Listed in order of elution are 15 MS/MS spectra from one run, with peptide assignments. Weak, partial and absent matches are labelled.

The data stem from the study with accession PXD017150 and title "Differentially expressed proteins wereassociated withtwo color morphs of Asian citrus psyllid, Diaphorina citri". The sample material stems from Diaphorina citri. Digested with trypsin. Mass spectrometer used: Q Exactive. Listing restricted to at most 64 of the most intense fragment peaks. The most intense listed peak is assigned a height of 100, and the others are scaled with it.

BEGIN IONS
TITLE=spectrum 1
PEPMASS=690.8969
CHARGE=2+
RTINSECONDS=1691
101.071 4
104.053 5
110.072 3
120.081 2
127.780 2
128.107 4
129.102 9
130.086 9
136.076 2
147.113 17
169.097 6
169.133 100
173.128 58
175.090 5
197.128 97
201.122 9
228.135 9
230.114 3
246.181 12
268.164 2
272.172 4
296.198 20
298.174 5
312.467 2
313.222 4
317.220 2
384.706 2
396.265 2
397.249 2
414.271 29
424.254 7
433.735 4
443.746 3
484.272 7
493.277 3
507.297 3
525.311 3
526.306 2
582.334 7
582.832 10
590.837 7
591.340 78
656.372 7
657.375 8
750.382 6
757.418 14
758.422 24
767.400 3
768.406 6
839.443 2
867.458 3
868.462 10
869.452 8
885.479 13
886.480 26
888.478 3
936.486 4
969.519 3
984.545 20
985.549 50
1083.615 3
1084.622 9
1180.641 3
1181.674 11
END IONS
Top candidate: SIPVVQTNQPAVK [99%]
Theoretical neutral mass: 1379.7773 Da
Measured neutral mass: 1379.779 Da
Fragment assignments: 101.071 (Imm-Q), 129.102 (y1-H2O), 130.086 (y1-NH3), 147.113 (y1), 173.128 (a2), 201.122 (b2), 246.181 (y2), 268.164 (internal-PAV), 296.198 (internal-PVV), 298.174 (b3), 317.220 (y3), 397.249 (b4), 414.271 (y4), 424.254 (internal-PVVQ), 590.837 (y11^2), 656.372 (y6), 757.418 (y7), 885.479 (y8), 984.545 (y9), 1083.615 (y10)

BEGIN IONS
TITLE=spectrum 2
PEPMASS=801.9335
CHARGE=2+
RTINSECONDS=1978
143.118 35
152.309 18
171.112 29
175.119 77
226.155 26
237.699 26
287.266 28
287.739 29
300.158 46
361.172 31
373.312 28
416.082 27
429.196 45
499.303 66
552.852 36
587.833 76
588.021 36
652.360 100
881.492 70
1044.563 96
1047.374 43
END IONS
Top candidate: VAEEIYAATRPNLR [90%]
Theoretical neutral mass: 1601.8526 Da
From protein: Succinate--CoA ligase [ADP/GDP-forming] subunit alpha, mitochondrial (LOC103506896, A0A1S3CX11)
Taxon: Diaphorina citri
Measured neutral mass: 1601.852 Da
Fragment assignments: 143.118 (a2), 171.112 (b2), 175.119 (y1), 300.158 (b3), 429.196 (b4), 499.303 (y4), 587.833 (y10^2), 652.360 (y11^2), 881.492 (y8-NH3), 1044.563 (y9-NH3)

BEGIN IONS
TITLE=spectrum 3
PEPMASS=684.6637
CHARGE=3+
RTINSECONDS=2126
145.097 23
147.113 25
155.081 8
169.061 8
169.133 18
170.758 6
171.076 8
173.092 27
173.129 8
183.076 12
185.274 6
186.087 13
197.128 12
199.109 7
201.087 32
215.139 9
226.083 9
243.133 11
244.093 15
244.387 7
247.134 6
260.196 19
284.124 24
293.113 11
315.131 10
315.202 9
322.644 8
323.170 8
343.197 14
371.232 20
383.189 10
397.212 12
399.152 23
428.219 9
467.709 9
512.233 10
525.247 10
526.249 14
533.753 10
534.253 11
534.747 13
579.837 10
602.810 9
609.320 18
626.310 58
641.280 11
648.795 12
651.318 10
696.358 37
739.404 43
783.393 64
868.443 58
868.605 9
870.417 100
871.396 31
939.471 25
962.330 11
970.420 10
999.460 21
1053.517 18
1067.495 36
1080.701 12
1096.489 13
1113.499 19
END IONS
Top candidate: KVDPADLEANESSSGYEIK [99%]
Theoretical neutral mass: 2050.9695 Da
From protein: Uncharacterized protein LOC103508661 isoform X1 (LOC103508661, A0A1S4EB56)
Taxon: Diaphorina citri
Measured neutral mass: 2050.969 Da
Fragment assignments: 147.113 (y1), 173.092 (internal-EA-CO), 183.076 (internal-EA-H2O), 186.087 (internal-AN), 201.087 (internal-EA), 215.139 (internal-LE-CO), 226.083 (internal-NE-H2O), 243.133 (internal-LE), 244.093 (internal-NE), 260.196 (y2), 284.124 (internal-DPA), 293.113 (internal-YE), 315.131 (internal-EAN), 315.202 (a3), 343.197 (b3), 371.232 (y3-H2O), 383.189 (y7-H2O^2), 399.152 (internal-DPAD), 526.249 (internal-PADLE), 609.320 (y5), 626.310 (b6), 648.795 (y12-NH3^2), 696.358 (y6), 739.404 (b7), 783.393 (y7), 868.443 (b8), 870.417 (y8), 939.471 (b9), 999.460 (y9), 1053.517 (b10), 1096.489 (y10-NH3), 1113.499 (y10)

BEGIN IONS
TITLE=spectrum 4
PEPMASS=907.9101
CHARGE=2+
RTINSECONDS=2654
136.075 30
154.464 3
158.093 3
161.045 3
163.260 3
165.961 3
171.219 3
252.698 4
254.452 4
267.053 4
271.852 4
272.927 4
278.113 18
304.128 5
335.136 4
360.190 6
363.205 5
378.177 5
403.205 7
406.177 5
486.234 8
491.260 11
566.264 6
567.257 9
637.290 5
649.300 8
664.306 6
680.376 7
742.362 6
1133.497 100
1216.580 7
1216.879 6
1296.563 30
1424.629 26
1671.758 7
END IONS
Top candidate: GGYIGAYPYSGYYGGNR [90%]
Theoretical neutral mass: 1813.8060 Da
From protein: Keratin-associated protein 19-2-like isoform X1 (LOC103514844, A0A1S4EIP7)
Taxon: Diaphorina citri
Measured neutral mass: 1813.806 Da
Fragment assignments: 136.075 (Imm-Y), 158.093 (y1-NH3), 278.113 (b3), 403.205 (y4), 566.264 (y5), 567.257 (y10^2), 664.306 (b7-H2O), 1133.497 (y10), 1296.563 (y11), 1424.629 (y13)

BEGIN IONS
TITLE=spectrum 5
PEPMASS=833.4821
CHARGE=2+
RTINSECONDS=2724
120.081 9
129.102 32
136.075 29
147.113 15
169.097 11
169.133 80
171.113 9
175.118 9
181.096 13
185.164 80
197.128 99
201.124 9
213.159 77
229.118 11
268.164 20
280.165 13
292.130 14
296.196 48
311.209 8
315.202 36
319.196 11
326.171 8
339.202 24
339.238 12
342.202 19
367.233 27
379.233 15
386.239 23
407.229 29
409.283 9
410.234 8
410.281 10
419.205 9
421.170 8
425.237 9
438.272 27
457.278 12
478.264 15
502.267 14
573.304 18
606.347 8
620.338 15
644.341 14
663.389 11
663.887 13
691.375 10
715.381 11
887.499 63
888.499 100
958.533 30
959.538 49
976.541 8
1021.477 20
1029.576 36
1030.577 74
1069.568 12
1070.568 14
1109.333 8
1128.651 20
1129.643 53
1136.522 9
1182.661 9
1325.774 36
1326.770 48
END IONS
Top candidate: IVEPVVAAPVAYAAPAK [99%]
Theoretical neutral mass: 1664.9501 Da
From protein: Cuticle protein 12.5-like (LOC103520723, A0A3Q0JK44)
Taxon: Diaphorina citri
Measured neutral mass: 1664.950 Da
Fragment assignments: 129.102 (y1-H2O), 136.075 (Imm-Y), 147.113 (y1), 185.164 (a2), 201.124 (y2-NH3), 213.159 (b2), 268.164 (internal-APV), 296.196 (internal-PVV), 315.202 (y3), 326.171 (internal-VEP), 339.202 (internal-VAAP), 342.202 (b3), 367.233 (internal-PVVA), 386.239 (y4), 425.237 (internal-VEPV), 438.272 (internal-PVVAA), 457.278 (y5), 502.267 (internal-PVAYA), 573.304 (internal-PVAYAA), 620.338 (y6), 691.375 (y7), 887.499 (y9), 958.533 (y10), 1029.576 (y11)

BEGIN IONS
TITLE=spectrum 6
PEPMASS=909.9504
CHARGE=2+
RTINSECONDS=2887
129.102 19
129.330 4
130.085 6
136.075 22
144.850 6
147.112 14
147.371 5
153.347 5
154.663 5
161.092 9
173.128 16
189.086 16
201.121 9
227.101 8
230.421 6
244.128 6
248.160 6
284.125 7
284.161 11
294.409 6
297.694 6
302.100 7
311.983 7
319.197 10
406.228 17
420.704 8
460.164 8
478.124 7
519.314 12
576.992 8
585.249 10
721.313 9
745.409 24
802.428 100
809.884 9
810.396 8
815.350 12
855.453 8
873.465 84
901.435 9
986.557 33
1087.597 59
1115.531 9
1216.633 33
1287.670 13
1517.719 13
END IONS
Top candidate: TSLDDAETLAGPELSATK [99%]
Theoretical neutral mass: 1817.8895 Da
From protein: Laminin subunit alpha (LOC103516182, A0A3Q0J7K8)
Taxon: Diaphorina citri
Measured neutral mass: 1817.886 Da
Fragment assignments: 129.102 (y1-H2O), 130.085 (y1-NH3), 147.112 (y1), 161.092 (a2), 173.128 (internal-SL-CO), 189.086 (b2), 201.121 (internal-SL), 227.101 (internal-PE), 248.160 (y2), 284.125 (internal-GPE), 284.161 (b3-H2O), 302.100 (internal-DDA), 319.197 (y3), 406.228 (y4), 519.314 (y5), 585.249 (b6-H2O), 745.409 (y7), 802.428 (y8), 855.453 (y9-H2O), 873.465 (y9), 901.435 (precursor-NH3^2), 986.557 (y10), 1087.597 (y11), 1216.633 (y12), 1287.670 (y13), 1517.719 (y15)

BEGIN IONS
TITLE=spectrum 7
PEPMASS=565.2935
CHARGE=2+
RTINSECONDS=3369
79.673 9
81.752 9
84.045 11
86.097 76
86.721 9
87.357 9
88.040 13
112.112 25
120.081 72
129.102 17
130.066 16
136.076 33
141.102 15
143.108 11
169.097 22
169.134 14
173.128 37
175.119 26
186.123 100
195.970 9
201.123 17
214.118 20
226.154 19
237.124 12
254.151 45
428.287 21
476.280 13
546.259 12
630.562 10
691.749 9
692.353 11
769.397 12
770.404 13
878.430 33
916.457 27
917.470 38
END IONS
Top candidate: NVFGFYLNR [90%]
Theoretical neutral mass: 1128.5716 Da
From protein: Phenoloxidase 1-like (LOC103508125, A0A1S3CZ88)
Taxon: Diaphorina citri
Measured neutral mass: 1128.572 Da
Fragment assignments: 86.097 (Imm-L/I), 120.081 (Imm-F), 136.076 (Imm-Y), 175.119 (y1), 186.123 (a2), 214.118 (b2), 769.397 (y6), 916.457 (y7)

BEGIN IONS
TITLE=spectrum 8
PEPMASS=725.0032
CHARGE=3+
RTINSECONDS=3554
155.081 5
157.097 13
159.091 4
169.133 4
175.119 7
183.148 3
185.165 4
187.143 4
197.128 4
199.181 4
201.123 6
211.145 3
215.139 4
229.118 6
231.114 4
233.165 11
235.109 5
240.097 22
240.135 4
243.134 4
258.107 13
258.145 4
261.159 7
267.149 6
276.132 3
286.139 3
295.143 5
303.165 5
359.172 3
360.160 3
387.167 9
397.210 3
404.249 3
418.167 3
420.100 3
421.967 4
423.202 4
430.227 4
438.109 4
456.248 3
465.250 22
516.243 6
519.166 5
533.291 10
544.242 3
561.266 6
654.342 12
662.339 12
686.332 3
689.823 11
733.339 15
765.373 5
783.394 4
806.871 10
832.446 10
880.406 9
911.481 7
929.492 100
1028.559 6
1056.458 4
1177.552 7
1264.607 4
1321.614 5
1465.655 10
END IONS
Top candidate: GVEQFFSGGSC[Methylthio]VPGLEEKEK [99%]
Theoretical neutral mass: 2171.9867 Da
Measured neutral mass: 2171.988 Da
Fragment assignments: 155.081 (internal-PG), 157.097 (b2), 169.133 (internal-VP-CO), 197.128 (internal-VP), 201.123 (internal-VE-CO), 215.139 (internal-LE-CO), 229.118 (internal-VE), 235.109 (internal-FS), 240.097 (internal-EQ-H2O), 243.134 (internal-LE), 258.107 (internal-EQ), 258.145 (a3), 267.149 (y4^2), 276.132 (internal-QF), 286.139 (b3), 295.143 (internal-FF), 397.210 (internal-PGLE), 404.249 (y3), 423.202 (internal-QFF), 456.248 (y8-H2O^2), 465.250 (y8^2), 533.291 (y4), 544.242 (b5-NH3), 561.266 (b5), 654.342 (internal-PGLEEK), 662.339 (y5), 689.823 (y13^2), 733.339 (y14^2), 806.871 (y15^2), 832.446 (y7), 880.406 (y16^2), 911.481 (y8-H2O), 929.492 (y8), 1028.559 (y9), 1177.552 (y10), 1264.607 (y11), 1321.614 (y12), 1465.655 (y14)

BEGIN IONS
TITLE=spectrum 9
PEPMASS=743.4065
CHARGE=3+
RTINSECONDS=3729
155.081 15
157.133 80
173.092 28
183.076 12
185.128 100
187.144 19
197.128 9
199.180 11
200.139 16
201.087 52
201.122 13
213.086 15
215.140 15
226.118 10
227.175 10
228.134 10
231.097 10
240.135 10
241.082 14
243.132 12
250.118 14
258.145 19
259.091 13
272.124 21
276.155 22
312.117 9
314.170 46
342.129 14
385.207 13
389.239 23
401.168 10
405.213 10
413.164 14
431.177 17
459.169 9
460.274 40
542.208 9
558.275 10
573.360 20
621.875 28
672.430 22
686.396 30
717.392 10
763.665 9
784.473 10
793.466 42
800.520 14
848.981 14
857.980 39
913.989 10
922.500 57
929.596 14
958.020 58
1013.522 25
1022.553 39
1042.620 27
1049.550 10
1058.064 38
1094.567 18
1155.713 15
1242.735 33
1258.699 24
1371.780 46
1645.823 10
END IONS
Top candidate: LAEAEETIESLNQKVIALEK [99%]
Theoretical neutral mass: 2227.1947 Da
From protein: Myosin heavy chain, muscle-like (LOC103512418, A0A3Q0IZQ4)
Taxon: Diaphorina citri
Measured neutral mass: 2227.198 Da
Fragment assignments: 157.133 (a2), 173.092 (internal-AE-CO), 183.076 (internal-AE-H2O), 185.128 (b2), 187.144 (internal-TI-CO), 197.128 (internal-TI-H2O), 200.139 (internal-LN-CO), 201.087 (internal-AE), 201.122 (internal-SL), 213.086 (internal-ET-H2O), 215.140 (internal-TI), 228.134 (internal-LN), 231.097 (internal-ET), 241.082 (internal-EE-H2O), 243.132 (internal-IE), 258.145 (y2-H2O), 259.091 (internal-EE), 272.124 (internal-AEA), 276.155 (y2), 314.170 (b3), 385.207 (b4), 389.239 (y3), 401.168 (internal-AEAE), 431.177 (internal-AEET), 459.169 (internal-EAEE), 460.274 (y4), 573.360 (y5), 621.875 (y11^2), 672.430 (y6), 686.396 (y12^2), 793.466 (y14^2), 800.520 (y7), 848.981 (y15-H2O^2), 857.980 (y15^2), 913.989 (y16-NH3^2), 922.500 (y16^2), 958.020 (y17^2), 1013.522 (y18-H2O^2), 1022.553 (y18^2), 1042.620 (y9), 1049.550 (y19-NH3^2), 1058.064 (y19^2), 1155.713 (y10), 1242.735 (y11), 1371.780 (y12)

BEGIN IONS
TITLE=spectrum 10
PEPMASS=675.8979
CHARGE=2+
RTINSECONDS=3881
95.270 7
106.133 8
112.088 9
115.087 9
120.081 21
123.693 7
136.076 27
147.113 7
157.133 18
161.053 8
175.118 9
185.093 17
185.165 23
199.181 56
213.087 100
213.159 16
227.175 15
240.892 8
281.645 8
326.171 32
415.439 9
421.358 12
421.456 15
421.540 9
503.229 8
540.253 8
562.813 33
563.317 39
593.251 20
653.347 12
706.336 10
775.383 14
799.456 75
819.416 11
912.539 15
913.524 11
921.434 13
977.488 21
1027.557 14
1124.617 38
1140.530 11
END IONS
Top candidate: ILPDLPLEEALK [90%]
Theoretical neutral mass: 1349.7806 Da
From protein: Glutathione-independent glyoxalase DJR-1.1-like (LOC103506956, A0A1S3CX43)
Taxon: Diaphorina citri
Measured neutral mass: 1349.781 Da
Fragment assignments: 147.113 (y1), 199.181 (a2), 227.175 (b2), 326.171 (internal-LPD), 562.813 (y10^2), 563.317 (y10^2+i), 653.347 (internal-PLEEAL), 799.456 (y7), 912.539 (y8), 1027.557 (y9), 1124.617 (y10)
Another precursor seems to contribute: VLYASLLTAC[Methylthio]PR (2+, m/z 676.86): 175.118 (y1), 213.159 (b2), 593.251 (y5), 706.336 (y6), 819.416 (y7), 977.488 (y9)

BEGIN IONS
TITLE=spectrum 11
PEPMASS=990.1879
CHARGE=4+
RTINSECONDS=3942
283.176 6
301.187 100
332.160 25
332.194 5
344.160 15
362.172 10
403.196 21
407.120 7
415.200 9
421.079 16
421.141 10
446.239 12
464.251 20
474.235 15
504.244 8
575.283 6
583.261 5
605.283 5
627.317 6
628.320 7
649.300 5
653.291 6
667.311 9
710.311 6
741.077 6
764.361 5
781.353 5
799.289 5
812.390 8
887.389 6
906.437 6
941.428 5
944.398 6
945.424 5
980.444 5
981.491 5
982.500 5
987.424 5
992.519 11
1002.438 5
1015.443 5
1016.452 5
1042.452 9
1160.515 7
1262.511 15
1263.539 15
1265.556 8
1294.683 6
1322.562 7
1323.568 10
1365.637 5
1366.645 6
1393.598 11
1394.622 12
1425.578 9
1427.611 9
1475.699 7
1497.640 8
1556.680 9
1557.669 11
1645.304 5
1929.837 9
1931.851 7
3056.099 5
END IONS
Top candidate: AYPYTAGYGAYSGAYPYAAAPYTAAYGYDDGQYYPGK [90%]
Theoretical neutral mass: 3956.7159 Da
From protein: Prisilkin-39-like (LOC103518540, A0A1S3DIT0)
Taxon: Diaphorina citri
Measured neutral mass: 3956.722 Da
Fragment assignments: 283.176 (y3-H2O), 301.187 (y3), 332.160 (b3), 344.160 (internal-PYT-H2O), 362.172 (internal-PYT), 403.196 (internal-PYAA), 446.239 (y4-H2O), 464.251 (y4), 474.235 (internal-PYAAA), 504.244 (internal-PYTAA), 627.317 (y5), 649.300 (b6-H2O), 653.291 (internal-PYTAGY), 667.311 (b6), 812.390 (y7), 887.389 (b8), 944.398 (b9), 1015.443 (b10), 1016.452 (b10+i), 1042.452 (y9), 1160.515 (b11-H2O), 1262.511 (y11), 1265.556 (b12), 1322.562 (b13), 1323.568 (b13+i), 1393.598 (b14), 1425.578 (y12), 1556.680 (b15)

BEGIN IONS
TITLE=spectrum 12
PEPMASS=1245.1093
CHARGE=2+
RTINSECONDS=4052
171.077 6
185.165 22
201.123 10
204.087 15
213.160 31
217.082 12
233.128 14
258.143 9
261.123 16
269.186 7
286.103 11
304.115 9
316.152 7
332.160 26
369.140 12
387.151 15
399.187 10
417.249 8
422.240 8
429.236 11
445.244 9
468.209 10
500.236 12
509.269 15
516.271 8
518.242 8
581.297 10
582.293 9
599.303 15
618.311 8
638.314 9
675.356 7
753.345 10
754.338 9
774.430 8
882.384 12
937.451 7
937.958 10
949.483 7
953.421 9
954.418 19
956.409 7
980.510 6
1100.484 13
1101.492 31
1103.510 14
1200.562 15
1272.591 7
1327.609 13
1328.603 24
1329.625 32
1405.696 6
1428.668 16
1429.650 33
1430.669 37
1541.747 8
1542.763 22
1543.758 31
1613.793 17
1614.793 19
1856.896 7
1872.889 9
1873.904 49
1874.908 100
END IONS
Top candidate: IVTDSTPYALTGAVFAEDESFQK [99%]
Theoretical neutral mass: 2488.2010 Da
From protein: L-glutamate gamma-semialdehyde dehydrogenase (LOC103514504, A0A3Q0J968)
Taxon: Diaphorina citri
Measured neutral mass: 2488.204 Da
Fragment assignments: 185.165 (a2), 213.160 (b2), 258.143 (y2-NH3), 286.103 (internal-TDS-H2O), 304.115 (internal-TDS), 316.152 (internal-VTD), 332.160 (internal-PYA), 422.240 (y3), 429.236 (b4), 445.244 (internal-PYAL), 509.269 (y4), 516.271 (b5), 599.303 (b6-H2O), 638.314 (y5), 753.345 (y6), 882.384 (y7), 953.421 (y8), 1100.484 (y9), 1327.609 (y12), 1428.668 (y13), 1541.747 (y14), 1872.889 (y17)

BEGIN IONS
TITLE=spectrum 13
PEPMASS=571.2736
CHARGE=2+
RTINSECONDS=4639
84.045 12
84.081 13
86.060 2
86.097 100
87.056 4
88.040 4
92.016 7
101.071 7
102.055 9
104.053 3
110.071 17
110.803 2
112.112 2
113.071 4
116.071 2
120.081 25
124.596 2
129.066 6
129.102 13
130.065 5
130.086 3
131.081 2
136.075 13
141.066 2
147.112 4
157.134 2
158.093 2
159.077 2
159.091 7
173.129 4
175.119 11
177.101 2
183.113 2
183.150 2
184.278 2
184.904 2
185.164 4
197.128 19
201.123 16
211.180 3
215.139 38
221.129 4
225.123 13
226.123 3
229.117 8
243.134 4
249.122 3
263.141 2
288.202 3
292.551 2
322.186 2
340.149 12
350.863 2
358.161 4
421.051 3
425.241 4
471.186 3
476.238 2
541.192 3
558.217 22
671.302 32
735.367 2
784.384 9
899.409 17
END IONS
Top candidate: EIDILSC[Methylthio]FR [99%]
Theoretical neutral mass: 1140.5308 Da
Measured neutral mass: 1140.533 Da
Fragment assignments: 84.045 (Imm-E-H2O), 86.097 (Imm-L/I), 88.040 (Imm-D), 102.055 (a1), 120.081 (Imm-F), 158.093 (y1-NH3), 173.129 (internal-LS-CO), 175.119 (y1), 183.113 (internal-LS-H2O), 201.123 (internal-LS), 215.139 (a2), 225.123 (b2-H2O), 229.117 (internal-ID), 243.134 (b2), 322.186 (y2), 340.149 (b3-H2O), 358.161 (b3), 471.186 (y3), 541.192 (y4-NH3), 558.217 (y4), 671.302 (y5), 784.384 (y6), 899.409 (y7)

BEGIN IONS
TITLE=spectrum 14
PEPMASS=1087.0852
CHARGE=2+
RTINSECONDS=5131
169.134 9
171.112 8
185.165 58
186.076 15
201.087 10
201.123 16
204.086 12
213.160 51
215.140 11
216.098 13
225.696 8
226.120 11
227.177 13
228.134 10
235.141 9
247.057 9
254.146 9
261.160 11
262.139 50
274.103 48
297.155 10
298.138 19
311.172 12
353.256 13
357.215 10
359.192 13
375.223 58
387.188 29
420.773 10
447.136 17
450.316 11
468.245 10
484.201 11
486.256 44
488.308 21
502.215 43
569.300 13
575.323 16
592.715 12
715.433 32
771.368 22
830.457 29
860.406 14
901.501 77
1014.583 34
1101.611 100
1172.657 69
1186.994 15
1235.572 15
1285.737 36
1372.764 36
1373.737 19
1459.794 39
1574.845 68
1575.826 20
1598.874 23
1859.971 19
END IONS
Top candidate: VITGDLDSSLASLADNLIIDK [99%]
Theoretical neutral mass: 2172.1525 Da
From protein: Phosphatidylinositol-binding clathrin assembly protein LAP (LOC103516095, A0A1S3DCN5)
Taxon: Diaphorina citri
Measured neutral mass: 2172.156 Da
Fragment assignments: 185.165 (a2), 201.123 (internal-SL), 213.160 (b2), 215.140 (internal-IT), 227.177 (internal-LI), 228.134 (internal-NL), 262.139 (y2), 274.103 (internal-TGD), 357.215 (y3-H2O), 359.192 (internal-SSLA), 375.223 (y3), 387.188 (internal-ITGD), 468.245 (b5-H2O), 486.256 (b5), 488.308 (y4), 715.433 (y6), 830.457 (y7), 901.501 (y8), 1014.583 (y9), 1101.611 (y10), 1172.657 (y11), 1285.737 (y12), 1372.764 (y13), 1459.794 (y14), 1574.845 (y15), 1859.971 (y18)

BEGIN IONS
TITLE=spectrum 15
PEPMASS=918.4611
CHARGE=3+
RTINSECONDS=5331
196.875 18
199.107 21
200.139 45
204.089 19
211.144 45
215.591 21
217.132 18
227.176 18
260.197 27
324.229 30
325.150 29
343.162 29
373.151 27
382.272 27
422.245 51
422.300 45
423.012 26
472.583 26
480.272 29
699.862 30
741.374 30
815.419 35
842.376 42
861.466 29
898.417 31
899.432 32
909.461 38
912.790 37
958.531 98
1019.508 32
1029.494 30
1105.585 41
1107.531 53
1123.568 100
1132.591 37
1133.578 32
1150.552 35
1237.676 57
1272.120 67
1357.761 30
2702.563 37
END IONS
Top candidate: LPFSHDDRLGFLTFC[Methylthio]PTNLGTTVR [60%]
Measured neutral mass: 2752.361 Da
Fragment assignments: 211.144 (b2), 699.862 (b12^2), 741.374 (b13-H2O^2), 898.417 (b15^2), 958.531 (y9), 1107.531 (y10), 1272.120 (y22^2)